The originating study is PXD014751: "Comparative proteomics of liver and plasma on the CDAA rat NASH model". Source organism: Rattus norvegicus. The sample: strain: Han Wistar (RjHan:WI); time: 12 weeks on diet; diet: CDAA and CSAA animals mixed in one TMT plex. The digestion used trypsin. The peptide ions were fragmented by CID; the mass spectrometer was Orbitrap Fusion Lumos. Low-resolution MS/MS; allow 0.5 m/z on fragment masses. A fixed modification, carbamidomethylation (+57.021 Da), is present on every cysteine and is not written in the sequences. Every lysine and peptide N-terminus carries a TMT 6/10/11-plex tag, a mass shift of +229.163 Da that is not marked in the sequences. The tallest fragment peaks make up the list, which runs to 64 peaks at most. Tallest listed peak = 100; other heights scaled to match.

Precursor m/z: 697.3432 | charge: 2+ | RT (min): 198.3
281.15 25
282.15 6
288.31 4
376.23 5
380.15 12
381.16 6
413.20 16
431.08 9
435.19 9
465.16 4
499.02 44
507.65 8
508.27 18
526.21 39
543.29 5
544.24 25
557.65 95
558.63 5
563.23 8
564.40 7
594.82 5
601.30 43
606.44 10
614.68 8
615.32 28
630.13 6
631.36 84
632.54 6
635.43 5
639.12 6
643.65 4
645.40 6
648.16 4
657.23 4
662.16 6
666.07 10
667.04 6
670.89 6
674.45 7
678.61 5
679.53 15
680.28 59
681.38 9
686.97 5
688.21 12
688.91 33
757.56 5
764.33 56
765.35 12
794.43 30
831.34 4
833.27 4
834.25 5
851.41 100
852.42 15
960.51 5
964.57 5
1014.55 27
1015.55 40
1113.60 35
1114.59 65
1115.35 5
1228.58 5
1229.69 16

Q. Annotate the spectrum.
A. {"y2": 281.15, "y3": 380.15, "y4": 543.29, "y8": 831.34, "b3": 563.23, "b6": 764.33, "b7": 851.41, "b8": 1014.55, "b9": 1113.60, "b10": 1228.58, "p-H2O 2+": 688.21, "b6 isotope": 765.35, "b7 isotope": 852.42}

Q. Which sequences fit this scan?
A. GLYGGSSYVDF
Match probability: 99%

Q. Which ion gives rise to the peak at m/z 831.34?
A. The ion at m/z 831.34 is y8, corresponding to the last 8 residues (GGSSYVDF), charge 1+.

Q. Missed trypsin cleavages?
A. None were missed.

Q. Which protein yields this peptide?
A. SEC24 homolog D, COPII coat complex component (ENSRNOG00000070921, A0A8I6AII2), residues 1029 to 1039; the same sequence is also encoded elsewhere (other genes: 2).